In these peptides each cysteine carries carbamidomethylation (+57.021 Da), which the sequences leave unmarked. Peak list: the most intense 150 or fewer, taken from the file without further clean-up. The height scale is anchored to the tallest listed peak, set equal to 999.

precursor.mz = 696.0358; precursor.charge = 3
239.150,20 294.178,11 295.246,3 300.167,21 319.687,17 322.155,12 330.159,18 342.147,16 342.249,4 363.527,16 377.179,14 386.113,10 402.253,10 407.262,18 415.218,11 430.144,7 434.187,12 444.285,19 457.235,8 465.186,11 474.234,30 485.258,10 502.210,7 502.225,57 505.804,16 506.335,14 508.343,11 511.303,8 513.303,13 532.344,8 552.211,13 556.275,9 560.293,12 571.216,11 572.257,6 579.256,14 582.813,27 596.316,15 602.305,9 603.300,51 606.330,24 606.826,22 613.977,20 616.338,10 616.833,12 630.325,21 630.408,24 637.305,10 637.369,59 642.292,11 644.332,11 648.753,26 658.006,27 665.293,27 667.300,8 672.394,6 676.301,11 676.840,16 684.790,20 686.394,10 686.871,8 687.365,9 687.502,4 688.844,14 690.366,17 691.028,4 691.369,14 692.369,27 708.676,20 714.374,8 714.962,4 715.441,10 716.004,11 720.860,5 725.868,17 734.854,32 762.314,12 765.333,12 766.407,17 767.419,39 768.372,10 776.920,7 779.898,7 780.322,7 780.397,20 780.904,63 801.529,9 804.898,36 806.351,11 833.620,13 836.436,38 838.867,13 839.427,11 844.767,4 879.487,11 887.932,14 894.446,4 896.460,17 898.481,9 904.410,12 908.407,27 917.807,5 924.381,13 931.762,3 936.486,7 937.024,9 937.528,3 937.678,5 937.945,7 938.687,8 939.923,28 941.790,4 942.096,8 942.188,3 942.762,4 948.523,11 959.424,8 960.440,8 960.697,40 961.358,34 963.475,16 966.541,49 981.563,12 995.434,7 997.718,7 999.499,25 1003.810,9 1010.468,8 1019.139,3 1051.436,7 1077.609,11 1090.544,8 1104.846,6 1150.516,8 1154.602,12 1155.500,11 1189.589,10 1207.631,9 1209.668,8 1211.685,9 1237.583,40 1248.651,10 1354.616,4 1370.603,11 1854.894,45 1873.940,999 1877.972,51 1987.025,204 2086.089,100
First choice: VISDLWYDKSIEMVLFK
Certainty: high, 99%
Mods: none
Cleavages seen: 13 of 16
Neutral mass: 2085.086 Da
Matched peaks: 294.18 -> y2; 407.26 -> y3; 506.34 -> y4; 637.37 -> y5; 766.41 -> y6; 879.49 -> y7; 966.54 -> y8; 1209.67 -> y10; 779.90 -> y12++; 836.44 -> y13++; 1873.94 -> y15; 1987.03 -> y16; 415.22 -> b4; 714.37 -> b6; 948.52 -> y8-H2O; 1077.61 -> y9-NH3; 596.32 -> y10-H2O++; 1189.59 -> b10-H2O; 690.37 -> parent-NH3+++; 2086.09 -> parent; 300.17 -> internal LW; 502.23 -> internal SDLW

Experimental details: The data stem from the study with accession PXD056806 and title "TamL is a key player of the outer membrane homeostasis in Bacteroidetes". The sample was taken from Flavobacterium johnsoniae. Sample details: medium: CYE medium. For digestion, trypsin was used. The instrument used was timsTOF Pro.